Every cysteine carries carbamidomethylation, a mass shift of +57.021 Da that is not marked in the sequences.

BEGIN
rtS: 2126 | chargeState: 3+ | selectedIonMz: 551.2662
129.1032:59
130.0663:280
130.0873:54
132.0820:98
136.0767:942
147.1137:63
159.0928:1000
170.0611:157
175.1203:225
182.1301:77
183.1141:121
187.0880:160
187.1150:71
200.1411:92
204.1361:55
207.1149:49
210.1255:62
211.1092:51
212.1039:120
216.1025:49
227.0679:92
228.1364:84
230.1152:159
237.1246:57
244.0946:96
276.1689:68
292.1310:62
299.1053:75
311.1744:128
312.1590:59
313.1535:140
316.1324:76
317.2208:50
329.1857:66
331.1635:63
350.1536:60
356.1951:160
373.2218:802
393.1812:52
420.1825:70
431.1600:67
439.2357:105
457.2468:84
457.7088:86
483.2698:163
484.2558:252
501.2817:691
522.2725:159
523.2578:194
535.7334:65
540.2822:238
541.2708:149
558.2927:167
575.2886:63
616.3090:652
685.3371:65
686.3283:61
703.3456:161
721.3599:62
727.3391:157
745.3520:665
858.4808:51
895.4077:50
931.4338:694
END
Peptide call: QVTQTYWEDQPTR
Assignment confidence: 0.99
Next best: none close
Intensity explained: 79%; Bonds covered: 11 of 12; From protein: Thrombospondin-2 (THBS2, P35442); Organism: Homo sapiens; Order not fixed by the main ion series: Q1-V2
What each peak is: 175.1203 = y1; 276.1689 = y2; 373.2218 = y3; 187.1150 = y3^2; 501.2817 = y4; 616.3090 = y5; 745.3520 = y6; 931.4338 = y7; 228.1364 = b2; 329.1857 = b3; 457.2468 = b4; 558.2927 = b5; 721.3599 = b6; 356.1951 = y3-NH3; 483.2698 = y4-H2O; 484.2558 = y4-NH3; 727.3391 = y6-H2O; 457.7088 = y7-NH3^2; 210.1255 = b2-H2O; 211.1092 = b2-NH3; 311.1744 = b3-H2O; 312.1590 = b3-NH3; 439.2357 = b4-H2O; 540.2822 = b5-H2O; 541.2708 = b5-NH3; 703.3456 = b6-H2O; 200.1411 = a2; 212.1039 = int(TQ-H2O); 230.1152 = int(TQ); 244.0946 = int(DQ); 313.1535 = int(TQT-H2O); 316.1324 = int(WE); 331.1635 = int(TQT); 350.1536 = int(YW); 393.1812 = int(QTY); 431.1600 = int(WED); 136.0767 = imm Y; 159.0928 = imm W

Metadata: The sample under study is from Homo sapiens. Proteolytic enzyme: trypsin. The fragments were produced by HCD.